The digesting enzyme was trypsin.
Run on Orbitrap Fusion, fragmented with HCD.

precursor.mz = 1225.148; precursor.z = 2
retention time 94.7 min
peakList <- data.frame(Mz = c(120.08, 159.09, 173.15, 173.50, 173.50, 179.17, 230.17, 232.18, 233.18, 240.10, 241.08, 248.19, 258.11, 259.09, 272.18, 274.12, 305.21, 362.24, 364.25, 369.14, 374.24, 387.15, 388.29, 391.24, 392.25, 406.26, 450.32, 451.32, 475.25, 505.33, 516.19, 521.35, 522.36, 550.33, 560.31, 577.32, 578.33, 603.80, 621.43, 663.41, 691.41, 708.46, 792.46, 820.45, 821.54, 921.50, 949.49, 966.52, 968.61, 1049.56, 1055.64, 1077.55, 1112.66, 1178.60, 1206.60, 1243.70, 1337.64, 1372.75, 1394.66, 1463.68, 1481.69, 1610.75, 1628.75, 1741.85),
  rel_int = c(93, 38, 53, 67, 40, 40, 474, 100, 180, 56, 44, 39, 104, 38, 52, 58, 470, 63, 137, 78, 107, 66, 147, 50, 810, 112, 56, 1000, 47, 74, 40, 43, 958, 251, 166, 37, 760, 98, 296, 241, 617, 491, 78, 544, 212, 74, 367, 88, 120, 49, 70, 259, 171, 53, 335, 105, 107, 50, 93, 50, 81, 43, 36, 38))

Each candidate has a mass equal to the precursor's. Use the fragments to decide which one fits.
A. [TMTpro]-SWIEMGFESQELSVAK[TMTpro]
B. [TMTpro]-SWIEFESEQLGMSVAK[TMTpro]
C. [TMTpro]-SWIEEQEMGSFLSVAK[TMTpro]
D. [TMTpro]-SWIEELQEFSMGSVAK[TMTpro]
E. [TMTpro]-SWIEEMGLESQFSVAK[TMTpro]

C.

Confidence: 99%
Labelled peaks: [(120.08, "F immonium"), (159.09, "W immonium"), (240.10, "int EQ-H2O"), (241.08, "int EE-H2O"), (258.11, "int EQ"), (259.09, "int EE"), (305.21, "intact tag"), (364.25, "a1"), (369.14, "int EEQ-H2O"), (387.15, "int EEQ"), (392.25, "b1"), (451.32, "y1"), (505.33, "y2-NH3"), (516.19, "int EEQE"), (522.36, "y2"), (550.33, "a2"), (560.31, "b2-H2O"), (578.33, "b2"), (621.43, "y3"), (663.41, "a3"), (691.41, "b3"), (708.46, "y4"), (792.46, "a4"), (820.45, "b4"), (821.54, "y5"), (921.50, "a5"), (949.49, "b5"), (968.61, "y6"), (1049.56, "a6"), (1055.64, "y7"), (1077.55, "b6"), (1112.66, "y8"), (1178.60, "a7"), (1206.60, "b7"), (1243.70, "y9"), (1337.64, "b8"), (1372.75, "y10"), (1394.66, "b9"), (1463.68, "b10-H2O"), (1481.69, "b10"), (1610.75, "b11-H2O"), (1628.75, "b11"), (1741.85, "b12")]